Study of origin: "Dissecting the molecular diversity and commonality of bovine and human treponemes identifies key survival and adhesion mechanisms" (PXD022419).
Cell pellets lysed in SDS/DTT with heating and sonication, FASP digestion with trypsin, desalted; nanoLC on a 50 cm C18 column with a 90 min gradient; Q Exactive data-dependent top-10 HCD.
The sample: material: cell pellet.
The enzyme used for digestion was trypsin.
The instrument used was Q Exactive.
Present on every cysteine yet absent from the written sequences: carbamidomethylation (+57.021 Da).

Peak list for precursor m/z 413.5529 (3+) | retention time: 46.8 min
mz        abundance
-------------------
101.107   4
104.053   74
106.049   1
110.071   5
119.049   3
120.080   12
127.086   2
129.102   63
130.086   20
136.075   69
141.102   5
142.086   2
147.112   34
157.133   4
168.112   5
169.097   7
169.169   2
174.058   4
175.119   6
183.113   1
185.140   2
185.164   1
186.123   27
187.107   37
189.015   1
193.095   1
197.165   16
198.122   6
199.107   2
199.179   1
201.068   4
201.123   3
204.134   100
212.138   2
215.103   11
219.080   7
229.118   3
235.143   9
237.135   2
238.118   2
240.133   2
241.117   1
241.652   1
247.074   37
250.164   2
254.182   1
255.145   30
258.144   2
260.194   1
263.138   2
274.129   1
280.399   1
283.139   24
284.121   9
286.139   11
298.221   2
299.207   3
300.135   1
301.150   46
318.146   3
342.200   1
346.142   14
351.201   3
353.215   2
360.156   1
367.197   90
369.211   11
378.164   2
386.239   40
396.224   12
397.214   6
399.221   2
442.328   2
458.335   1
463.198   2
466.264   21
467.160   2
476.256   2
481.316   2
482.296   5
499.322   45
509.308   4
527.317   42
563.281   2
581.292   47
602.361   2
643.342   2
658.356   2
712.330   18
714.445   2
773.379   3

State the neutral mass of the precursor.
The calculation (m/z − 1.00728) × 3 returns 1237.637 Da.

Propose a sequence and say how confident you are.
KGDLIMDVYGK
Confidence: very strong

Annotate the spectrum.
[(101.107, "a_1"), (104.053, "imm M"), (129.102, "y_1-H2O"), (130.086, "y_1-NH3"), (136.075, "imm Y"), (147.112, "y_1"), (168.112, "b_2-H2O"), (169.097, "b_2-NH3"), (186.123, "b_2"), (187.107, "y_2-NH3"), (199.107, "b_4-NH3 2+"), (201.123, "internal DL-CO"), (204.134, "y_2"), (215.103, "internal DV"), (219.080, "internal MD-CO"), (229.118, "internal DL"), (235.143, "internal VY-CO"), (247.074, "internal MD"), (263.138, "internal VY"), (283.139, "b_3-H2O"), (284.121, "b_3-NH3"), (286.139, "internal GDL"), (301.150, "b_3"), (342.200, "internal DLI"), (346.142, "internal MDV"), (360.156, "internal IMD"), (367.197, "y_3"), (378.164, "internal DVY"), (396.224, "b_4-H2O"), (399.221, "internal GDLI"), (466.264, "y_4"), (499.322, "a_5"), (509.308, "b_5-H2O"), (527.317, "b_5"), (563.281, "y_5-H2O"), (581.292, "y_5"), (658.356, "b_6"), (712.330, "y_6"), (773.379, "b_7")]